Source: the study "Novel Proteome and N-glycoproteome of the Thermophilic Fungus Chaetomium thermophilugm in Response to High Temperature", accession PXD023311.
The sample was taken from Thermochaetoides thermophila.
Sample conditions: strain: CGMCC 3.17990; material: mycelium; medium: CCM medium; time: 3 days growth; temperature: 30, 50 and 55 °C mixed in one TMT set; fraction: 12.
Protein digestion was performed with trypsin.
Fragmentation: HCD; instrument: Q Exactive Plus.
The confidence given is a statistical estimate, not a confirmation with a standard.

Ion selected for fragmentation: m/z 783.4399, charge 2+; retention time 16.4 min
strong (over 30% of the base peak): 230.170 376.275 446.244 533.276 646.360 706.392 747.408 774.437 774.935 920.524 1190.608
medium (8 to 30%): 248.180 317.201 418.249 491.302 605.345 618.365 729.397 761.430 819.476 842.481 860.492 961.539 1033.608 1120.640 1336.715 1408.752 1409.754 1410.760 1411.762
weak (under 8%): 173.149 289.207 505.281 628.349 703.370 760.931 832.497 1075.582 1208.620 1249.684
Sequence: [TMT6plex]-SESITITNDK[TMT6plex] (prob. 99%)
Mass error: -3.9 ppm | Explained intensity: 86% | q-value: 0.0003 | Taxon: Chaetomium thermophilum | Observed mass: 1564.865 Da | Stretches of unproven order: none
Peak annotations:
ion	m/z
y(1)	376.28
tag ion	230.17
y(4)	706.39
b(5)	747.41
parent-NH3^2	774.94
y(6)	920.52
b(3)	533.28
parent-H2O^2	774.44
b(4)	646.36
b(9)	1190.61
b(2)	446.24
b(6)	860.49
y(5)	819.48
y(3)	605.35
a(4)	618.37
y(8)	1120.64
b(1)	317.20
b(6)-H2O	842.48
b(7)	961.54
y(2)	491.30
b(5)-H2O	729.40
y(7)	1033.61
a(2)	418.25
y(9)	1249.68
a(3)	505.28
b(8)	1075.58
b(4)-H2O	628.35
a(1)	289.21
a(6)	832.50